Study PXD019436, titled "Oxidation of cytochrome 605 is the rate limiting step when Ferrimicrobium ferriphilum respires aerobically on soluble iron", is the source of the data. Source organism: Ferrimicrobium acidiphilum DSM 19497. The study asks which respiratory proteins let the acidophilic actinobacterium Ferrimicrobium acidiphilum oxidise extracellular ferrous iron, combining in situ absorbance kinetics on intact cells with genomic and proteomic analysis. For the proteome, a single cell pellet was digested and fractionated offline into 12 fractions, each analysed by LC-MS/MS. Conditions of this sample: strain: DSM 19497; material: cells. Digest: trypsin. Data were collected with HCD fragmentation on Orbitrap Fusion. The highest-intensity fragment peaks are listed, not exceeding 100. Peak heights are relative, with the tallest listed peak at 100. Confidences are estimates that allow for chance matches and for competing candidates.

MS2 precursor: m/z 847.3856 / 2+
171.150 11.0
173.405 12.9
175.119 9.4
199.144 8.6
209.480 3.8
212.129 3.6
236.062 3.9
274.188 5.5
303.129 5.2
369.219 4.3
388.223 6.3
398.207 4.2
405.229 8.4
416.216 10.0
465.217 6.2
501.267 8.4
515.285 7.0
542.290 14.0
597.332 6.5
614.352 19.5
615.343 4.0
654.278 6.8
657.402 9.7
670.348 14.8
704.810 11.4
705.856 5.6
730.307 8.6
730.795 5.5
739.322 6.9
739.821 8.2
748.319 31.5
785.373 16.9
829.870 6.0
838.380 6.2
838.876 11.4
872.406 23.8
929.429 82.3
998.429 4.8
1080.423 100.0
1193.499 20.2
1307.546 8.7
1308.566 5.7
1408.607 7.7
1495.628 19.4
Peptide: VVSTNIC[Trioxidation]GSDQHMVR
Confidence in the match: 90%
Calculated mass: 1692.7560 Da
Precursor error: +0.4 ppm
Backbone bonds with an ion: 13 of 14
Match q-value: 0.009
Protein match: Glutathione-independent formaldehyde dehydrogenase (fdhA, A0A0D8FW21)
Position in protein: 50-64
Neutral mass: 1692.757 Da
Order taken from the database: none
Peak assignments:
mz,ion
171.150,a2
175.119,y1
199.144,b2
274.188,y2
303.129,internal-STN
405.229,y3
416.216,internal-STNI
465.217,y8++
501.267,b5
542.290,y4
614.352,b6
654.278,y11++
670.348,y5
748.319,y13++
785.373,y6
838.380,p-H2O++
838.876,p-NH3++
872.406,y7
929.429,y8
1080.423,y9
1193.499,y10
1307.546,y11
1408.607,y12
1495.628,y13